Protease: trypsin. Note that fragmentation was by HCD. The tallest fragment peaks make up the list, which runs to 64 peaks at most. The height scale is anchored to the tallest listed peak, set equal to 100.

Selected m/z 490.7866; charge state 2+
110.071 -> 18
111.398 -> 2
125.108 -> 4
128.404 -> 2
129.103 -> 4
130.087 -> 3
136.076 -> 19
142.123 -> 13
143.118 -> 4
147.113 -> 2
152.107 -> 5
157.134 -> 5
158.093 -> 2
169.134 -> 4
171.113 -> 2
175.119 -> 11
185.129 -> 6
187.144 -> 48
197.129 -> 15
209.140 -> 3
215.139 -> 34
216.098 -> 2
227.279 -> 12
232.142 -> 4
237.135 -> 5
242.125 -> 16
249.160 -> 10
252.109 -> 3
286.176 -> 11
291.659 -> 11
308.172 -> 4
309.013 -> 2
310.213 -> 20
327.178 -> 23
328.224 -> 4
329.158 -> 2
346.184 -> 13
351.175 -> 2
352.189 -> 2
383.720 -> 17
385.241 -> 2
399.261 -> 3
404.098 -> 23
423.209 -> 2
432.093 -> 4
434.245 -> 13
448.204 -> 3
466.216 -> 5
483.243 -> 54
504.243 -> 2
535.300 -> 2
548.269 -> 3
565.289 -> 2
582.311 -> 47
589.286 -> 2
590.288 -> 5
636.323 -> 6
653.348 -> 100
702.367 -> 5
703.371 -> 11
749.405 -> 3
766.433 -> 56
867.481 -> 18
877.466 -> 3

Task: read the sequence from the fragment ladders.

The neutral mass is 979.559 Da for the 2+ precursor at m/z 490.7866.

y fragments, read from the C-terminus, starting with one water and one proton (19.018):
y1 175.119: +156.101 = R
y2 232.142: +57.023 = G
y3 346.184: +114.042 = N
y4 483.243: +137.059 = H
y5 582.311: +99.068 = V
y6 653.348: +71.037 = A
y7 766.433: +113.085 = L/I
y8 867.481: +101.048 = T
Delta (MH+ - last y): 113.08 = L/I

b series, read from the N-terminus, beginning at a proton (1.007):
b2 215.139: +214.132 = maybe L/I + T; order not shown
b3 328.224: +113.085 = L/I
b4 399.261: +71.037 = A

Result: LTIAVHNGR, 979.556 Da (calculated). The steps do not tell L from I, so the letters chosen there are not shown by the ladders.

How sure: 99%
Peak assignments: 110.071 -> H immonium | 143.118 -> internal-AV-CO | 157.134 -> internal-IA-CO | 158.093 -> y1-NH3 | 171.113 -> internal-AV | 175.119 -> y1 | 185.129 -> internal-IA | 187.144 -> a2 | 197.129 -> b2-H2O | 209.140 -> internal-VH-CO | 215.139 -> b2 | 232.142 -> y2 | 237.135 -> internal-VH | 242.125 -> y4^2+ | 252.109 -> internal-HN | 286.176 -> internal-TIA | 291.659 -> y5^2+ | 308.172 -> internal-AVH | 310.213 -> b3-H2O | 327.178 -> y6^2+ | 328.224 -> b3 | 329.158 -> y3-NH3 | 346.184 -> y3 | 351.175 -> internal-VHN | 383.720 -> y7^2+ | 399.261 -> b4 | 434.245 -> y8^2+ | 466.216 -> y4-NH3 | 483.243 -> y4 | 565.289 -> y5-NH3 | 582.311 -> y5 | 636.323 -> y6-NH3 | 653.348 -> y6 | 749.405 -> y7-NH3 | 766.433 -> y7 | 867.481 -> y8